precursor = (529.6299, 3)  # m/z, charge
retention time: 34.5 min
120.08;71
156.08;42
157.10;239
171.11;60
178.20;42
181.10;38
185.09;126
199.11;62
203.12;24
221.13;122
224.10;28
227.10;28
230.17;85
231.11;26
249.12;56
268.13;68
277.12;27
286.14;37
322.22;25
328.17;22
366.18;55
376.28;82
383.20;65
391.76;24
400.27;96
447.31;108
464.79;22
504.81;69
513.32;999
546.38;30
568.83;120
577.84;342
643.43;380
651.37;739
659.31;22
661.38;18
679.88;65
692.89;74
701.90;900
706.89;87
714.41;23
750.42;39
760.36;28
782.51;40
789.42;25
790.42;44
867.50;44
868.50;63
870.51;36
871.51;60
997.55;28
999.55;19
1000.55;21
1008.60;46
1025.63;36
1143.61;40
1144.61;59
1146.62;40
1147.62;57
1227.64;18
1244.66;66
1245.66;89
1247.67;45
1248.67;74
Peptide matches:
1. SPTFEPERPVAK(tmt) (prob. 0.99)
Mods: a TMT 6/10/11-plex tag on K12; Formula: C69[13C]4H116N17[15N]O21; Error: +0.7 ppm; Matched intensity: 80%; Backbone bonds with an ion: 11 of 11; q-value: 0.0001; Source protein: Secernin-3 (Scrn3, Q3TMH2); Position in protein: 324-335; Species: Mus musculus; Stretches of unproven order: none
Ion assignments: y7^2 = 513.32, y10^2 = 701.90, y9^2 = 651.37, y4 = 643.43, y8^2 = 577.84, a2 = 157.10, b2 = 185.09, internal TF-28 = 221.13, y8-18^2 = 568.83, y2 = 447.31, y5^2 = 400.27, cleaved tag = 230.17, y1 = 376.28, y10-18^2 = 692.89, immonium F = 120.08, y7-17^2 = 504.81, b3-18 = 268.13, internal PER = 383.20, internal PT = 199.11, internal VA = 171.11, internal TF = 249.12, y7-17 = 1008.60, y5-17 = 782.51, y11^2 = 750.42, internal PT-18 = 181.10, b3 = 286.14, y7 = 1025.63, y3 = 546.38, internal EP = 227.10, internal FE = 277.12, internal TF-18 = 231.11, y4^2 = 322.22, y5-17^2 = 391.76, y6^2 = 464.79

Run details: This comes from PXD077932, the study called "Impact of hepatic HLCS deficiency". Sample: Mus musculus. Experimental condition: run type: fraction series; material: liver; genotype: Hlcs floxed; time: 24 h fasted; tmt mix: eGFP-injected control and iCre-injected Hlcs liver knockout; fraction: 11. Protease: trypsin. Fragmentation by HCD; spectra measured on Orbitrap Fusion Lumos.